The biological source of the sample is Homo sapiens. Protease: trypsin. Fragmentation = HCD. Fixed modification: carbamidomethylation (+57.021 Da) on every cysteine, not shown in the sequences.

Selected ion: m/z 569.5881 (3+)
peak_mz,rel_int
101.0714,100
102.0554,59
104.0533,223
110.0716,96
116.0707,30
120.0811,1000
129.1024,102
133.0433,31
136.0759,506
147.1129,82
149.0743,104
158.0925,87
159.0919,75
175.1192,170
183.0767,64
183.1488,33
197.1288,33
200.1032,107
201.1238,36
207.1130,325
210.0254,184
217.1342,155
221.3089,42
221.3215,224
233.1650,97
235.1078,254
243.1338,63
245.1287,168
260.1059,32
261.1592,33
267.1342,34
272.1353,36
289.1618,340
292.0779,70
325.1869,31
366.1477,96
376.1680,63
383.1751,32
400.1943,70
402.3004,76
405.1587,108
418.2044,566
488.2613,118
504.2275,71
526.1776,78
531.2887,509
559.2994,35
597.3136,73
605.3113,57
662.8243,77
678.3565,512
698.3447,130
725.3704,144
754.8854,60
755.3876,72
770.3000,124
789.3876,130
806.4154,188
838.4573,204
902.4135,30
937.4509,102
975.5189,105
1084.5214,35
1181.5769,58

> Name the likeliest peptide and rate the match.
AYMCPFMQFIEGGR
Confidence in the match: confident, 99%

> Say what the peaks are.
101.0714 → Q immonium
102.0554 → E immonium
104.0533 → M immonium
120.0811 → F immonium
133.0433 → C(cam) immonium
136.0759 → Y immonium
158.0925 → y1-NH3+
175.1192 → y1+
207.1130 → a2+
217.1342 → internal PF-CO
233.1650 → internal FI-CO
235.1078 → b2+
243.1338 → internal IE
245.1287 → internal PF
260.1059 → internal MQ
261.1592 → internal FI
272.1353 → y3-NH3+
289.1618 → y3+
292.0779 → internal MC
366.1477 → b3+
376.1680 → internal PFM
400.1943 → y4-H2O+
405.1587 → internal CPF
418.2044 → y4+
504.2275 → internal PFMQ
526.1776 → b4+
531.2887 → y5+
678.3565 → y6+
770.3000 → b6+
789.3876 → y7-NH3+
806.4154 → y7+
937.4509 → y8+
1084.5214 → y9+
1181.5769 → y10+